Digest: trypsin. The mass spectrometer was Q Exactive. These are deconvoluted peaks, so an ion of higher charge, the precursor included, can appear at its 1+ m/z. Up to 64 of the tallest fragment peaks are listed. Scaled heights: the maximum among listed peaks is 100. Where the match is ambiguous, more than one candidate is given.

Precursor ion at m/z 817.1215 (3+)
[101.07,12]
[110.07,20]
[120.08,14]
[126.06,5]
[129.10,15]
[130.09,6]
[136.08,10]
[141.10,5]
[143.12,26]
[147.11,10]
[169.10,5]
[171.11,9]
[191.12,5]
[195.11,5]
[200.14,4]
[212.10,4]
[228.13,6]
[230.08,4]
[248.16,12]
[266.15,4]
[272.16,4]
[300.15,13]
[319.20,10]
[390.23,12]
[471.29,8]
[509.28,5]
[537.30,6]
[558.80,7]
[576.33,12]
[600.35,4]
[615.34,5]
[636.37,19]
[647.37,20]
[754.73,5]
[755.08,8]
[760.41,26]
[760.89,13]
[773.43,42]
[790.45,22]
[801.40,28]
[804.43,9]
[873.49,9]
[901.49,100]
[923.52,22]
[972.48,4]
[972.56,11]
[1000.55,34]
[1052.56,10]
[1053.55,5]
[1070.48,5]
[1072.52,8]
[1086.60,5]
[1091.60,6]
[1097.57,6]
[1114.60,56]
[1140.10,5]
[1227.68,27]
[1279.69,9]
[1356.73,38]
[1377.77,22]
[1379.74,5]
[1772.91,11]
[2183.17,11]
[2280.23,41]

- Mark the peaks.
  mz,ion
101.07,Imm-Q
110.07,Imm-H
129.10,y1-H2O
130.09,y1-NH3
136.08,Imm-Y
143.12,a2
147.11,y1
171.11,b2
248.16,y2
266.15,internal-PPA
272.16,internal-TGI
319.20,y3
390.23,y4
471.29,y5-H2O
537.30,b6
576.33,y6
647.37,y7
923.52,y9
1052.56,y10
1091.60,y21++
1279.69,y12

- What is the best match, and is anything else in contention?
  AVPPATGIVHQVNLEYLASVAATK
Match confidence: 0.99
Competing matches: nothing close